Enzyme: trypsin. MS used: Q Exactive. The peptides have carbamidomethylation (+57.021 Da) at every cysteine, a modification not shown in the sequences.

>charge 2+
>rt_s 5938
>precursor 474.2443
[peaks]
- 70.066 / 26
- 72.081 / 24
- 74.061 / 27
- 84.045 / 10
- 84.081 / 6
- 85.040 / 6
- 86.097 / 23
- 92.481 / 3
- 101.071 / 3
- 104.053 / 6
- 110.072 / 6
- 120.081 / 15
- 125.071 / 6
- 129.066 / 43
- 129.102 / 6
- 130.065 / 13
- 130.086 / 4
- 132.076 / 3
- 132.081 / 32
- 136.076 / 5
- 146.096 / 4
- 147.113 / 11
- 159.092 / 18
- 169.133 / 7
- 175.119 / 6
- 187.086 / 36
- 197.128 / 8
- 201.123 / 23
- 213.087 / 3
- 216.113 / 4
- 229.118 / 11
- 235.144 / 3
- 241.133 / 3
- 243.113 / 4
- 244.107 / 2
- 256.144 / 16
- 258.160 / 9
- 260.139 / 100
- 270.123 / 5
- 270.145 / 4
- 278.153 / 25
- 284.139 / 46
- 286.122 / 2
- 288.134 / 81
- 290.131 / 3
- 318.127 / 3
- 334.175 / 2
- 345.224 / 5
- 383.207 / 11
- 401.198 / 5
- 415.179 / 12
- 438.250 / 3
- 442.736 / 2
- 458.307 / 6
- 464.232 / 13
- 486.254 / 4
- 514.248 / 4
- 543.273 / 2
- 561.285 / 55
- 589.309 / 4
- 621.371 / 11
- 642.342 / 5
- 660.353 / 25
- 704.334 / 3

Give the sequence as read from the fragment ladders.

In neutral form, the 2+ precursor at m/z 474.2443 has a mass of 946.474 Da.

y ions in order from the C-terminus, measured from water plus a proton (19.018):
y1 147.113: +128.095 = K
y2 278.153: +131.040 = M
y3 464.232: +186.079 = W
y4 561.285: +97.053 = P
y5 660.353: +99.068 = V
Remainder from the last y ion to MH+: 287.13 = a gap that fits M + R, or T + W (order open)

The steps fix [287.13 Da]VPWMK, where a mass stands for residues that they leave open.

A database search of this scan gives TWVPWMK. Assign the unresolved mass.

287.13: TW, 287.127 by calculation
Whole peptide: calculated 946.473 Da, measured 946.474.

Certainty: 0.99
What each peak is:
  147.113 y1+
  278.153 y2+
  464.232 y3+
  561.285 y4+
  660.353 y5+
  288.134 b2+
  129.102 y1-H2O+
  130.086 y1-NH3+
  543.273 y4-H2O+
  270.123 b2-H2O+
  74.061 a1+
  260.139 a2+
  169.133 int. VP-CO
  197.128 int. VP
  256.144 int. PW-CO
  284.139 int. PW
  290.131 int. WM-CO
  318.127 int. WM
  383.207 int. WVP
  415.179 int. PWM
  514.248 int. VPWM
  70.066 Imm-P
  72.081 Imm-V
  84.081 Imm-K-NH3
  104.053 Imm-M
  159.092 Imm-W